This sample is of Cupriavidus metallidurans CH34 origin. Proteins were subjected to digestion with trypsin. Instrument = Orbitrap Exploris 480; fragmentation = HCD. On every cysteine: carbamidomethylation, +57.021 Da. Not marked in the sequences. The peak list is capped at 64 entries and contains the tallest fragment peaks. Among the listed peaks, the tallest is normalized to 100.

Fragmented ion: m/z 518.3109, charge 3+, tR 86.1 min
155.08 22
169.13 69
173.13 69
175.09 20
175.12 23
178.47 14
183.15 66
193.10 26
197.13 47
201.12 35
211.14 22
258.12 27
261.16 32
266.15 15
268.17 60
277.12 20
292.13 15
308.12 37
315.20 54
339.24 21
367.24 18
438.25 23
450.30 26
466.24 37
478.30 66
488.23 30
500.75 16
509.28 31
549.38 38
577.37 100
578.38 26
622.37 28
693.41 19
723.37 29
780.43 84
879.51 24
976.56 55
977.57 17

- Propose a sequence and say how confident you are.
  * PIGPIVPVSAIGHPAK - near certain

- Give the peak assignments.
  - 577.37: b6
- 780.43: y8
- 169.13: internal-VP-CO
- 478.30: b5
- 183.15: a2
- 268.17: b3
- 976.56: y10
- 315.20: y3
- 197.13: internal-VP
- 549.38: a6
- 201.12: y2-NH3
- 509.28: y5
- 622.37: y6
- 450.30: a5
- 879.51: y9
- 155.08: internal-GP
- 211.14: b2
- 693.41: y7
- 367.24: internal-GPIV

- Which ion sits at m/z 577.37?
  m/z 577.37 is labelled b6, which refers to the first 6 residues (PIGPIV), charge 1+.

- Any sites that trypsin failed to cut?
  Missed cleavages: none.